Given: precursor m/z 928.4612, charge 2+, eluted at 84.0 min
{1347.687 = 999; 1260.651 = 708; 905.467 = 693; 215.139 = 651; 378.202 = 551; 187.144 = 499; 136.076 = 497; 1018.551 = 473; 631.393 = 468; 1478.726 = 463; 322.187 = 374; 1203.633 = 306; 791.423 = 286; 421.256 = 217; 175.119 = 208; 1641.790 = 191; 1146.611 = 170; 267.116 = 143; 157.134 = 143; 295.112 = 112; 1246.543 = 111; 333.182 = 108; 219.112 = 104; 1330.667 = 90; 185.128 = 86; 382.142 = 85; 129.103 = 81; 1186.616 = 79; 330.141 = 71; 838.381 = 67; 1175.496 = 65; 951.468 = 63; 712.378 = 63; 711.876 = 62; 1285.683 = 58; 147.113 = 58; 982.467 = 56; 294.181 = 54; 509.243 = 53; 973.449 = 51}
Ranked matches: {"TLYMSGGQINC[+57.0215]PIVFR": "99%"}
Modifications: carbamidomethylation on C11
Molecular formula: C82H130N22O23S2
Explained intensity: 88%
Source protein: Pyruvate dehydrogenase E1 component subunit beta (EHO51_06450, A0A3G8M6G8)
Stretches of unproven order: T1-L2, P12-I13
Fragment ions:
136.076 Y immonium
175.119 y1
187.144 a2
215.139 b2
267.116 internal YM-CO
295.112 internal YM
322.187 y2
330.141 internal SGGQ
378.202 b3
382.142 internal YMS
421.256 y3
509.243 b4
631.393 y5
791.423 y6
838.381 b8
905.467 y7
951.468 b9
1018.551 y8
1146.611 y9
1203.633 y10
1260.651 y11
1330.667 y12-NH3
1347.687 y12
1478.726 y13
1641.790 y14
Likely also present: AIETAGFKPGVDVHLASDC[+57.0215]AATEFFK [z=3] - y1 147.113, b2 185.128, y2 294.181, y8 973.449, b12 1186.616, y11 1246.543, b13 1285.683

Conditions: Derived from Methylocystis hydrogenophila. Experimental condition: strain: SC2; material: cells. Peptides were generated by digestion with trypsin. Instrument: Q Exactive.